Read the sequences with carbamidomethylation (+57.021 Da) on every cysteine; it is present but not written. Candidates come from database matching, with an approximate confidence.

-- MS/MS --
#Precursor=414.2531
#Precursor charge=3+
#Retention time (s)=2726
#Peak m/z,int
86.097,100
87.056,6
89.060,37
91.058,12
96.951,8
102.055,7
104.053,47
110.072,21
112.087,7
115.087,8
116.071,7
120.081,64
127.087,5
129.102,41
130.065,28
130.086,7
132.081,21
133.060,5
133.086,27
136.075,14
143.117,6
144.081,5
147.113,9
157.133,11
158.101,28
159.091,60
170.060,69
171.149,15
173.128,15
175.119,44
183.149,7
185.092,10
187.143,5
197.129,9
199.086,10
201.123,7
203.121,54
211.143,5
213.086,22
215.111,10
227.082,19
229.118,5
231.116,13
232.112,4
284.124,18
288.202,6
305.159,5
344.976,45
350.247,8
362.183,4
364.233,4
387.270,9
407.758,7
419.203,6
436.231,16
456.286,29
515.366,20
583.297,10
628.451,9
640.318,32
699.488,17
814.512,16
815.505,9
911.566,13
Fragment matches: 175.119 (y1) | 288.202 (y2) | 387.270 (y3) | 515.366 (y4) | 628.451 (y5) | 699.488 (y6) | 350.247 (y6²⁺) | 814.512 (y7) | 407.758 (y7²⁺) | 911.566 (y8) | 456.286 (y8²⁺) | 231.116 (b2) | 203.121 (a2) | 284.124 (internal PDA) | 86.097 (imm L/I) | 104.053 (imm M) | 112.087 (imm R-NH3)
Best hit: MVVPDALKVLR (confidence 0.99)
Formula: C56H101N15O14S
Calculated mass: 1239.7373 Da
Mass error: +0.1 ppm
Intensity explained: 35%
Bonds covered: 9 of 10
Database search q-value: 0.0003
Observed mass: 1239.737 Da
Order not shown by the fragments: M1-V2

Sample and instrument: Enzyme: trypsin. The fragments were produced by HCD.